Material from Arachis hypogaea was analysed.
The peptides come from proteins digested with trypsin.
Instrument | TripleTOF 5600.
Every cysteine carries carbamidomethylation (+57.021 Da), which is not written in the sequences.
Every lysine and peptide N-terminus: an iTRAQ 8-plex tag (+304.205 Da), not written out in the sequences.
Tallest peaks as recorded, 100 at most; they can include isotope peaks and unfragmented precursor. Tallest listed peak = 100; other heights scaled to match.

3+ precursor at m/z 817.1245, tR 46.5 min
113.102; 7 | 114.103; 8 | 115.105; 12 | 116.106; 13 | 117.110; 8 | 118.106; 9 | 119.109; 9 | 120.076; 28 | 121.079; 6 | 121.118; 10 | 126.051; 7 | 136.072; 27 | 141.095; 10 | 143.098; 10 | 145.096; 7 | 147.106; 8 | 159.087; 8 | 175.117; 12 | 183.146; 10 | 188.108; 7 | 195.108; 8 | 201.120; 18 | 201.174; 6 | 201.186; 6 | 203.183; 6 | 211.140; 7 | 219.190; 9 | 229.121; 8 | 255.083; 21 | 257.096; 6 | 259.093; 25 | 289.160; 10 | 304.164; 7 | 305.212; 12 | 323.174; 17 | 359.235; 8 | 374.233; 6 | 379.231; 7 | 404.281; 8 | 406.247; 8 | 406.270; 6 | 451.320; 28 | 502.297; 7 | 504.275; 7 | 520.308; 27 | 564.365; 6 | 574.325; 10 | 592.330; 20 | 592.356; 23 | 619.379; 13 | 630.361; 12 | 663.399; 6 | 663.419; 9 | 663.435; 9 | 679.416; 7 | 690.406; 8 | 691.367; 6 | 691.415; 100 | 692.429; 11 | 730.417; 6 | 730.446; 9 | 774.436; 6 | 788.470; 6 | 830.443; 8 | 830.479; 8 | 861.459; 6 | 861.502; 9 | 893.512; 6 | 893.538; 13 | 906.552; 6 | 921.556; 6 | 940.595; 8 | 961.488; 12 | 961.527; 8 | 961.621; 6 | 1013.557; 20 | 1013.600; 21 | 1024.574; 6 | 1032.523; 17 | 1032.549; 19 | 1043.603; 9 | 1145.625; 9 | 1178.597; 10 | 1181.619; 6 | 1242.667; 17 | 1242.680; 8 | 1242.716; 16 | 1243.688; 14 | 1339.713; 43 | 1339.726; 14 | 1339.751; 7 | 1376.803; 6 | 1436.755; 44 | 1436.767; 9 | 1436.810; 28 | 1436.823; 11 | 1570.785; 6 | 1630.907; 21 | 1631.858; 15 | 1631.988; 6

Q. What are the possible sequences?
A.
* TWVPPQPPPIAMAEAAEAIR - secure, 99%

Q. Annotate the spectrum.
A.
ion	m/z
reporter	113.102
reporter	114.103
reporter	115.105
reporter	116.106
reporter	117.110
reporter	118.106
reporter	119.109
reporter	121.118
y1	175.117
tag ion	305.212
int(PPQ)	323.174
y3	359.235
b1	406.270
b2-H2O	574.325
b2	592.330
y6	630.361
a3	663.419
b3	691.415
b4	788.470
y8	830.443
y9	961.488
b6	1013.557
y10	1032.523
y11	1145.625
y12	1242.667
y13	1339.713
y14	1436.755